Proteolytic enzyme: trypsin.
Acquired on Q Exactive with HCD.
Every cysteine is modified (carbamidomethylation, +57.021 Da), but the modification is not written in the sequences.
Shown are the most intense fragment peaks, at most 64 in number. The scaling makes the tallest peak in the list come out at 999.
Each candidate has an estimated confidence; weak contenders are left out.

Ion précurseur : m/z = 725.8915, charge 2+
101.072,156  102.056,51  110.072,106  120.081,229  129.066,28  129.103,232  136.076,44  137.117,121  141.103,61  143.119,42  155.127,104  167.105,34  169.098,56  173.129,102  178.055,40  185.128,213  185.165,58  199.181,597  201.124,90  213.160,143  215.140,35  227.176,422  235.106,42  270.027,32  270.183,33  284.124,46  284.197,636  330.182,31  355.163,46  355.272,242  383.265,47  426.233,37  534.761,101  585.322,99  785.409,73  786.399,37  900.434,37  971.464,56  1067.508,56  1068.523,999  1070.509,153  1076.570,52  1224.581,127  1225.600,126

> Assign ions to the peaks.
- 185.13: y1+
- 585.32: y5+
- 785.41: y7+
- 900.43: y8+
- 971.46: y9+
- 1068.52: y10+
- 534.76: y10++
- 227.18: b2+
- 284.20: b3+
- 383.27: b4+
- 199.18: a2+
- 355.27: a4+
- 141.10: int PA-CO
- 169.10: int PA
- 173.13: int LS-CO
- 201.12: int LS
- 270.18: int IGV
- 284.12: int PAD
- 355.16: int PADA
- 102.06: imm(E)

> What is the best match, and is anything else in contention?
LIGVPADAEALSER(+10)
Certainty: 0.99

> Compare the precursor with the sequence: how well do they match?
The theoretical m/z is 725.8924, which gives an error of -1.3 ppm.